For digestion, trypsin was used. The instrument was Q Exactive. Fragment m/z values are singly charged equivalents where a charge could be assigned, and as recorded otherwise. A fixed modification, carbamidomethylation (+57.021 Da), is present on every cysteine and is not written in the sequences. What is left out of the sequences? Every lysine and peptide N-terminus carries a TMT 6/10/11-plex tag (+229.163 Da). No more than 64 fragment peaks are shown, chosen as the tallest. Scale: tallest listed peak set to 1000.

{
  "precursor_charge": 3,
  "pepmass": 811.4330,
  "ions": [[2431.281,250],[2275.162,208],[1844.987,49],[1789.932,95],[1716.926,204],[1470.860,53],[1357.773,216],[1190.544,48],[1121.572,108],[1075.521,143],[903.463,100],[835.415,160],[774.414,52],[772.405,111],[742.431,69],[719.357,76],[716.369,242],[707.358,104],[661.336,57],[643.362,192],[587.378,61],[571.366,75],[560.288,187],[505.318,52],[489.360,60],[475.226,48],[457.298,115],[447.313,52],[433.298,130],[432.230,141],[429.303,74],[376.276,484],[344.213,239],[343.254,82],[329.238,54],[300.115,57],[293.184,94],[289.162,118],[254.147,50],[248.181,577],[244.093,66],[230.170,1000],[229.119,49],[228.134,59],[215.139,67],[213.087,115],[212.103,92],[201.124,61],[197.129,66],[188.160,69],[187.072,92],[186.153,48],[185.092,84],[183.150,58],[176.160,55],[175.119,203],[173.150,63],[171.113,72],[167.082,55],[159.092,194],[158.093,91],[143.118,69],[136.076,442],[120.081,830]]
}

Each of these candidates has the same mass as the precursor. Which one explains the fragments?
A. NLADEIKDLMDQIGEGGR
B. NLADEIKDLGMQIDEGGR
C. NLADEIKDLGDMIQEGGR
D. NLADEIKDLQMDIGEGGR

Candidate A, NLADEIKDLMDQIGEGGR.

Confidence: 0.99
Annotated peaks: y1 +R (175.119); y3 +GG (289.162); y5 +GE (475.226); y7 +QI (716.369); y10 +LMD (1075.521); y11 +D (1190.544); y12 2+ +K (774.414); y14 +EI (1789.932); b1 +N (344.213); b2 +L (457.298); b4 +AD (643.362); b5 +E (772.405); b8 +IKD (1357.773); b9 +L (1470.860); b11 +MD (1716.926); b12 +Q (1844.987); y1-NH3 (158.093); a2 (429.303); internal GEG (244.093); intact tag (230.170)